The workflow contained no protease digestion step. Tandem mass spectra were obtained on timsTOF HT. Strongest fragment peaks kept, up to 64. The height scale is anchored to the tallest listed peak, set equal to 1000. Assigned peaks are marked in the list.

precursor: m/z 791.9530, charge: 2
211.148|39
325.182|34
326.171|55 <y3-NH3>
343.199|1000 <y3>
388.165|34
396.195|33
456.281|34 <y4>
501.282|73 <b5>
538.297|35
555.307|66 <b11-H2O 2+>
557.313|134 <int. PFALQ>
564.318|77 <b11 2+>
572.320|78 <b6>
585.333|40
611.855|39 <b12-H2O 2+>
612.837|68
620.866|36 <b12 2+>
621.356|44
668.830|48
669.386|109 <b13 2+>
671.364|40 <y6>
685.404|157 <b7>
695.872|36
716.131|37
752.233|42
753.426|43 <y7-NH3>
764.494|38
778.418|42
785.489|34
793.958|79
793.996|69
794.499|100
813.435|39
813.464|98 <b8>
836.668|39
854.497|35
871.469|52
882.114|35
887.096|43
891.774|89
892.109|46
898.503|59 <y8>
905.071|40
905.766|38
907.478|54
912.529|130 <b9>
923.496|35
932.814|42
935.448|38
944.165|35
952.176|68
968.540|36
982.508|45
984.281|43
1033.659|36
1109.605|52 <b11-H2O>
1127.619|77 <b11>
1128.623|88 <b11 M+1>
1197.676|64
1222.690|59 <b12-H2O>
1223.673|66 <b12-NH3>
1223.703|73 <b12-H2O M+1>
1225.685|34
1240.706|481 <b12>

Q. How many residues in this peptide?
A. Length: 15 residues.

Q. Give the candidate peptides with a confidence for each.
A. GKAPFALQVNTLPLN
Match probability: 0.99

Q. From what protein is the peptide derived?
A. Pregnancy zone protein (Pzp, Q61838), residues 1356 to 1370.

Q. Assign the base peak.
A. The identity of the m/z 343.199 peak is y3: the last 3 residues (PLN), charge 1+.